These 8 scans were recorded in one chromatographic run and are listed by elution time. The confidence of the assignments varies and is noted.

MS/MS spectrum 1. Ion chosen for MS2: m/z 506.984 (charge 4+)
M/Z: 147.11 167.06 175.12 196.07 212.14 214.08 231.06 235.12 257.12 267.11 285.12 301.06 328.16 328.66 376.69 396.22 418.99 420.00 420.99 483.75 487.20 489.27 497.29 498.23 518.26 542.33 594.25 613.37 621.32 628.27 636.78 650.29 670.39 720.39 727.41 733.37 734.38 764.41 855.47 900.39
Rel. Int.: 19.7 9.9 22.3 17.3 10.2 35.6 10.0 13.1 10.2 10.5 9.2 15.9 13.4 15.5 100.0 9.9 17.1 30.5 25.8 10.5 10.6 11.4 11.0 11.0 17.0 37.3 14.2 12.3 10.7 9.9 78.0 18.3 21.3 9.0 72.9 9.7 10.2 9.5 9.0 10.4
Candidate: NTRYDYSKEDPHEAGNK as its M+1 isotope
Confidence: 0.90
Elemental formula: C85H126N26O32; Monoisotopic mass: 2022.9031 Da; Intensity explained: 35%; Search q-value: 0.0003; Measured neutral mass: 2023.907 Da (M+1 peak); Order taken from the database: N1-D5, Y6-S7, K8-D10, E13-N16
Matched peaks:
- y1, 147.11
- y6^2, 328.16
- y6^2+i, 328.66
- y7^2, 376.69
- y5, 518.26
- b10-17^2, 628.27
- b10^2, 636.78
- b5, 650.29
- b7, 900.39

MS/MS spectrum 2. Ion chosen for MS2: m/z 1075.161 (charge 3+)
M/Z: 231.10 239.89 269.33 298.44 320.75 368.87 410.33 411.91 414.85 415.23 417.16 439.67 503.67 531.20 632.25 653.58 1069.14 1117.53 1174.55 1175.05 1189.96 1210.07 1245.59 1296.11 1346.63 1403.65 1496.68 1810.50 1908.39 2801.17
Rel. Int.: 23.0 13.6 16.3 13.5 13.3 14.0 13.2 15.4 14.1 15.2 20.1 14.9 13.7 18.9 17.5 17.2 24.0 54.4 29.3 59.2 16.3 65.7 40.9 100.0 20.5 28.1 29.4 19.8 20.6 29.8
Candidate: TEADNTTAANSGGGGVGSGTSSGGGASANGTATPARR as its M+1 isotope
Confidence: 0.90
Elemental formula: C123H204N46O56; Monoisotopic mass: 3221.4529 Da; Intensity explained: 69%; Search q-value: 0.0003; Measured neutral mass: 3222.461 Da (M+1 peak); Order taken from the database: T1-E2, A3-D4, S11-N29, G30-R37
Matched peaks:
- b2, 231.10
- y8^2, 415.23
- b4, 417.16
- b5, 531.20
- b6, 632.25
- parent-17^3, 1069.14
- y27^2, 1117.53
- y28^2, 1174.55
- y28^2+i, 1175.05
- y29^2, 1210.07
- y30^2, 1245.59
- y31^2, 1296.11
- y32^2, 1346.63
- y33^2, 1403.65
- y35^2, 1496.68

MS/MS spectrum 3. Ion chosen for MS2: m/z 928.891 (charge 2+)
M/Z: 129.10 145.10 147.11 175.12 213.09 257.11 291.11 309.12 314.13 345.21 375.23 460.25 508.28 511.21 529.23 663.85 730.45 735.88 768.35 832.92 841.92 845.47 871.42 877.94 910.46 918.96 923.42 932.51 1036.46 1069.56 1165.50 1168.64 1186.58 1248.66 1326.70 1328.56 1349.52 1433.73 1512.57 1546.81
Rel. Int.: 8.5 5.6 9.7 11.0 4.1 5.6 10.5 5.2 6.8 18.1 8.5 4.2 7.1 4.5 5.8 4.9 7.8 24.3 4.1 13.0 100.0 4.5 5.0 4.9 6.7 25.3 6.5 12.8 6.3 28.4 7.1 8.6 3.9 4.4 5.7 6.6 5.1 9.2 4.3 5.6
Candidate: (+42.01)-VDGNTYEC(+125.05)HYYPTK
Confidence: 0.80
Measured neutral mass: 1855.767 Da
Matched peaks:
- y1-18, 129.10
- y1, 147.11
- b2, 257.11
- b3, 314.13
- y3, 345.21
- y4, 508.28
- b5-18, 511.21
- b5, 529.23
- y7, 1036.46
- y8, 1165.50
- y9, 1328.56
- b10, 1349.52
- b11, 1512.57

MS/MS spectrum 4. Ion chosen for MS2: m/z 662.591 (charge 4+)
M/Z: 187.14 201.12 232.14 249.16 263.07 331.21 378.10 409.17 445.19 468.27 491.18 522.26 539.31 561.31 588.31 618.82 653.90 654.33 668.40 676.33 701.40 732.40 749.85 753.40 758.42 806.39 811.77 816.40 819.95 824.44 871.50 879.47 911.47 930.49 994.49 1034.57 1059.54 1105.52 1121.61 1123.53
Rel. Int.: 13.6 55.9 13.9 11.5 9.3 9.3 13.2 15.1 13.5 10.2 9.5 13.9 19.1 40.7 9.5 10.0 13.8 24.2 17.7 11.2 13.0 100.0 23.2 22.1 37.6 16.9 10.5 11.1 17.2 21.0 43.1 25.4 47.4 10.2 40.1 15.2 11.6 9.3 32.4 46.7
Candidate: AVYKPAQIYLM(+15.99)DDPLSAVDAHVGR as its M+2 isotope
Confidence: 0.99
Elemental formula: C118H185N31O36S; Monoisotopic mass: 2644.3319 Da; Intensity explained: 55%; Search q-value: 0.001; Measured neutral mass: 2646.335 Da (M+2 peak); Order taken from the database: A1-Q7, P14-L15, G23-R24
Matched peaks:
- internal LS, 201.12
- y2, 232.14
- internal M(+15.99)D, 263.07
- y3, 331.21
- internal M(+15.99)DD, 378.10
- y4, 468.27
- internal LM(+15.99)DD, 491.18
- y5, 539.31
- y11^2, 561.31
- y12^2, 618.82
- y6, 654.33
- y13^2, 676.33
- y14^2, 749.85
- y7, 753.40
- b7, 758.42
- y15^2, 806.39
- y8, 824.44
- b8, 871.50
- y9, 911.47
- b9, 1034.57
- y11, 1121.61

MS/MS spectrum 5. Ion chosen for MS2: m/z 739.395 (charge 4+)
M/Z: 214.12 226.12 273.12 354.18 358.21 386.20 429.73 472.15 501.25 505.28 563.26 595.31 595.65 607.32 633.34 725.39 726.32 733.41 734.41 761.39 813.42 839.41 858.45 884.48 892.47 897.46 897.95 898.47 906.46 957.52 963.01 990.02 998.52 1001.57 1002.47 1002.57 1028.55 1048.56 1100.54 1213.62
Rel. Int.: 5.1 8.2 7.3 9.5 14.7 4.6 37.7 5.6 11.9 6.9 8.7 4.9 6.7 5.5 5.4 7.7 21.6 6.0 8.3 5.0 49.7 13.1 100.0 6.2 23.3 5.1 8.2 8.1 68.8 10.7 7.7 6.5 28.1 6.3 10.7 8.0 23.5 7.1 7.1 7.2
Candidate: SANLKDSVVWRPTGNWIAVPQQFPNK as its M+2 isotope
Confidence: 0.90
Elemental formula: C135H206N38O37; Monoisotopic mass: 2951.5406 Da; Intensity explained: 72%; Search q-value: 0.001; Measured neutral mass: 2953.551 Da (M+2 peak); Order taken from the database: S1-N3, K5-N15, P24-K26
Matched peaks:
- internal PQ, 226.12
- b3, 273.12
- internal PQQ, 354.18
- y3, 358.21
- b4, 386.20
- y7^2, 429.73
- internal PQQF, 501.25
- y4, 505.28
- y5, 633.34
- y6, 761.39
- b15^2, 813.42
- y7, 858.45
- b9-17, 897.46
- b16-17^2, 897.95
- b9-17+i, 898.47
- b16^2, 906.46
- y8, 957.52
- b17^2, 963.01
- b18-17^2, 990.02
- b18^2, 998.52
- y9, 1028.55

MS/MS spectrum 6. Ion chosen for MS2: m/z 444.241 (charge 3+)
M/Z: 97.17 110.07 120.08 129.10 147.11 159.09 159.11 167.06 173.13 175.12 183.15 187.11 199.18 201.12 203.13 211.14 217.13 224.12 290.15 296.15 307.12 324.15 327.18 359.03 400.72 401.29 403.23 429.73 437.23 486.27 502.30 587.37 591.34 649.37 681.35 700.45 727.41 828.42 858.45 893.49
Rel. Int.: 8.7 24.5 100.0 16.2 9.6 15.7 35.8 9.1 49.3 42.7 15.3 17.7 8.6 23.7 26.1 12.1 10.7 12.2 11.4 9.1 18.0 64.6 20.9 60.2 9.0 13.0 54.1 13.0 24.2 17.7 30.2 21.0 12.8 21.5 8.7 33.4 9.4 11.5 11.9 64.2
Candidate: IWHPFFVLDR as its M+1 isotope
Confidence: 0.99
Elemental formula: C67H92N16O13; Monoisotopic mass: 1328.7030 Da; Intensity explained: 49%; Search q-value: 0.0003; Measured neutral mass: 1329.701 Da (M+1 peak); Order taken from the database: I1-H3, P4-F5
Matched peaks:
- imm. H, 110.07
- imm. F, 120.08
- imm. W, 159.09
- y1, 175.12
- y2, 290.15
- internal WH-28, 296.15
- internal WH, 324.15
- y3, 403.23
- b3, 437.23
- y4, 502.30
- y5, 649.37
- b5, 681.35
- b6, 828.42
- y7, 893.49

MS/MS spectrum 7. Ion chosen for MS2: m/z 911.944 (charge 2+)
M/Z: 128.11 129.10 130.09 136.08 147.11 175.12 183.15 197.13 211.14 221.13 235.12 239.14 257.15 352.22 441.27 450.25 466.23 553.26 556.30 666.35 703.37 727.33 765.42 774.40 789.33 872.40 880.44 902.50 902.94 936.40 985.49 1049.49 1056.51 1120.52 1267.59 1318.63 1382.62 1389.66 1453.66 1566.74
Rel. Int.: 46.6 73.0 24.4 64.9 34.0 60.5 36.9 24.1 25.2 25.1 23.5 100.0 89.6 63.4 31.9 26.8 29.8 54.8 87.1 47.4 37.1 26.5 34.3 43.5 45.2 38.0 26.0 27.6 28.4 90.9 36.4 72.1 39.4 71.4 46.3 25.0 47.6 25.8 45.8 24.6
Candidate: (+42.01)-LTIADFALFNEM(+15.99)HSR
Confidence: 0.85
Elemental formula: C81H123N21O25S; Monoisotopic mass: 1821.8720 Da; Intensity explained: 64%; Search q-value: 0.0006; Measured neutral mass: 1821.873 Da; Order taken from the database: L1-T2, N10-S14
Matched peaks:
- a1, 128.11
- y1, 175.12
- b2-18, 239.14
- b2, 257.15
- b3-18, 352.22
- b4, 441.27
- b5, 556.30
- b6, 703.37
- y12^2, 727.33
- b7, 774.40
- y6, 789.33
- y7-64, 872.40
- parent-18^2, 902.94
- y7, 936.40
- y8-64, 985.49
- y8, 1049.49
- y9, 1120.52
- y10, 1267.59
- y11, 1382.62
- y12-64, 1389.66
- y12, 1453.66
- y13, 1566.74

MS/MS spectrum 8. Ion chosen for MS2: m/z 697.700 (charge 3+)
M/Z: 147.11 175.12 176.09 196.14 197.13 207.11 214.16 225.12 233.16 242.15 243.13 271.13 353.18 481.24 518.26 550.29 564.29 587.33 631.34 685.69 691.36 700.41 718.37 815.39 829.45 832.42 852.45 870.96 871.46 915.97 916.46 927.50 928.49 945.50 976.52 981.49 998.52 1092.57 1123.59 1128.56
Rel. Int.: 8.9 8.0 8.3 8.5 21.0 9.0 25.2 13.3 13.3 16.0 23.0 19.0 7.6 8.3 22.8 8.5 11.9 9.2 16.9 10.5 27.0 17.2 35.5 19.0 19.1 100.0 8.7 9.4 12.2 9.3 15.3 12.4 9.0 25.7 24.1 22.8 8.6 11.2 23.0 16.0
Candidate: QIQEKLEEFINSLNQEK as its M+1 isotope
Confidence: 0.99
Elemental formula: C91H148N24O32; Monoisotopic mass: 2089.0691 Da; Intensity explained: 67%; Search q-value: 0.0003; Measured neutral mass: 2090.078 Da (M+1 peak); Order taken from the database: Q1-I2, Q3-E8, N14-E16
Matched peaks:
- y1, 147.11
- a2, 214.16
- b2-17, 225.12
- b2, 242.15
- internal LE, 243.13
- b3-17, 353.18
- b4-18, 481.24
- y4, 518.26
- b9-18^2, 564.29
- y5, 631.34
- parent-18^3, 691.36
- y6, 718.37
- y7-17, 815.39
- y7, 832.42
- b7-17, 852.45
- y15-18^2, 915.97
- y15-17^2, 916.46
- y8-18, 927.50
- y8, 945.50
- b8-17, 981.49
- b8, 998.52
- y9, 1092.57
- b9-17, 1128.56

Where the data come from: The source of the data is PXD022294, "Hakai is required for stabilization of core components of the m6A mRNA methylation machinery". Species of origin: Drosophila melanogaster. Recorded for this sample: strain: S2R+; material: cells; genotype: control knockdown (lacZ dsRNA). Digested with trypsin. Mass spectrometer: Q Exactive Plus. Fragmentation method: HCD.